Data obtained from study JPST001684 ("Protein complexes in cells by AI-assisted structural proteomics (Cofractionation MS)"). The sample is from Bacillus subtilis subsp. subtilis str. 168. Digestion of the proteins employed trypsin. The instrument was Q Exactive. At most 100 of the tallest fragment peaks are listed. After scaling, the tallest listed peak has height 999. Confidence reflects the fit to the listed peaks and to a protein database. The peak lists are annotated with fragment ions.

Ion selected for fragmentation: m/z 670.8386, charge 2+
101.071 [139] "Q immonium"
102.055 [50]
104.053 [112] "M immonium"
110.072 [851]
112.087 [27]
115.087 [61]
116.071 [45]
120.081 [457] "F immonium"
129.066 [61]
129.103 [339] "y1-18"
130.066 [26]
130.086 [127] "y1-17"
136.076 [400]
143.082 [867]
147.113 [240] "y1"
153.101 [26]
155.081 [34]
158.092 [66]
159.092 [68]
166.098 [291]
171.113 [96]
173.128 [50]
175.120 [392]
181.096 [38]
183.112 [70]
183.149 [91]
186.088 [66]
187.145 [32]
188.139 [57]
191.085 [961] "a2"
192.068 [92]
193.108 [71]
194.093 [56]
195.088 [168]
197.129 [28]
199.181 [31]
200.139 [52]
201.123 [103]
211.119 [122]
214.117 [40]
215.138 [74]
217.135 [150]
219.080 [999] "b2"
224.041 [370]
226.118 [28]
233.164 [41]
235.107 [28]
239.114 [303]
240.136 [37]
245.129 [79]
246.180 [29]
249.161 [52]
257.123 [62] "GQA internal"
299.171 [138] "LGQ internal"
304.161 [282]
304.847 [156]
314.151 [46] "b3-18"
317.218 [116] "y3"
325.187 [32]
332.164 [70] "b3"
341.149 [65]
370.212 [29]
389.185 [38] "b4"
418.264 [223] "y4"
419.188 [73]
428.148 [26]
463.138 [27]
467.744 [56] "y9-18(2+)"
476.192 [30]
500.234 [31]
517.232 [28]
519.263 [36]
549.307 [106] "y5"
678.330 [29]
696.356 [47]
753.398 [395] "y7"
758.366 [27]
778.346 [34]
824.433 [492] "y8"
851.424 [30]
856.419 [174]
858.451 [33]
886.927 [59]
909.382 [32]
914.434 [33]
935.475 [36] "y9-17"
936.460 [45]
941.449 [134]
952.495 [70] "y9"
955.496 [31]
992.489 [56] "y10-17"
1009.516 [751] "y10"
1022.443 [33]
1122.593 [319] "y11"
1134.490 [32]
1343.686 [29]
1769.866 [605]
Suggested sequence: SMLGQAGFMTGIK (99%)
Modified residues: none
Calculated mass: 1339.6628 Da
Mass error: -0.1 ppm
Explained intensity: 44%
Bond coverage: 9 of 12
Protein match: Putative formate dehydrogenase YrhE (yrhE, Q795Y4)
Protein positions: 215-227
Species: Bacillus subtilis
Order not shown by the fragments: S1-M2, G7-F8, G11-I12